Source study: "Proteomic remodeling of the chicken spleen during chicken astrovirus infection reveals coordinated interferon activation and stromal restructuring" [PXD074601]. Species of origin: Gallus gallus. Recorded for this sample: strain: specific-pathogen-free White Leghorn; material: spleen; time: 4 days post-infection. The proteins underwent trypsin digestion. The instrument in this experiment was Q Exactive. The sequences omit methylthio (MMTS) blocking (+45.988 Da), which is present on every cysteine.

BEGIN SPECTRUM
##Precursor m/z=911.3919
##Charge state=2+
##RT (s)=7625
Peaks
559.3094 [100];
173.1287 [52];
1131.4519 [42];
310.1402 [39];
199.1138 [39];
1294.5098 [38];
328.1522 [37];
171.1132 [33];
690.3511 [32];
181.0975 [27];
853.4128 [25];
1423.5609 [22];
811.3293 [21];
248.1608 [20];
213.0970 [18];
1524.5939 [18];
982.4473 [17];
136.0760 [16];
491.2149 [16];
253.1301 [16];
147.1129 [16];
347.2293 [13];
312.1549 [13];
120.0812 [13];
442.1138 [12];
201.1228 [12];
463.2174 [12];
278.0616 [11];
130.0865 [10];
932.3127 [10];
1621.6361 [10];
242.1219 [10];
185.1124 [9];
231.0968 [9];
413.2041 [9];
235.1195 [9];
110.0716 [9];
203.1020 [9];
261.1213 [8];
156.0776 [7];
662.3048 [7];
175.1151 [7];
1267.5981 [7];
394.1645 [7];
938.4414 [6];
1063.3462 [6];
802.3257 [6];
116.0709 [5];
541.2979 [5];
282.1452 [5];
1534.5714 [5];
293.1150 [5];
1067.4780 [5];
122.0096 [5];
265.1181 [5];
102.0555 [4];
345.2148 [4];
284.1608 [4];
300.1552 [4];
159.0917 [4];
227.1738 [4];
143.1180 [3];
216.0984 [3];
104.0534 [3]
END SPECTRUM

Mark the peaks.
[(559.31, "y5"), (173.13, "a2"), (1131.45, "y9"), (310.14, "int(PTE-H2O)"), (1294.51, "y10"), (328.15, "int(PTE)"), (690.35, "y6"), (853.41, "y7"), (1423.56, "y11"), (811.33, "y13++"), (248.16, "y2"), (1524.59, "y12"), (982.45, "y8"), (136.08, "imm. Y"), (491.21, "int(PTEY)"), (147.11, "y1"), (347.23, "y3"), (312.15, "int(PDV)"), (442.11, "int(EYC)"), (201.12, "b2"), (130.09, "y1-NH3"), (1621.64, "y13"), (231.10, "int(TE)"), (413.20, "int(PDVT)"), (203.10, "int(TE-CO)"), (802.33, "y13-H2O++"), (541.30, "y5-H2O"), (293.12, "int(EY)"), (265.12, "int(EY-CO)"), (102.06, "imm. E"), (104.05, "imm. M")]

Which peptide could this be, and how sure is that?
- SLPTEYCEYMPDVTK (confidence 0.99)

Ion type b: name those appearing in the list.
b2.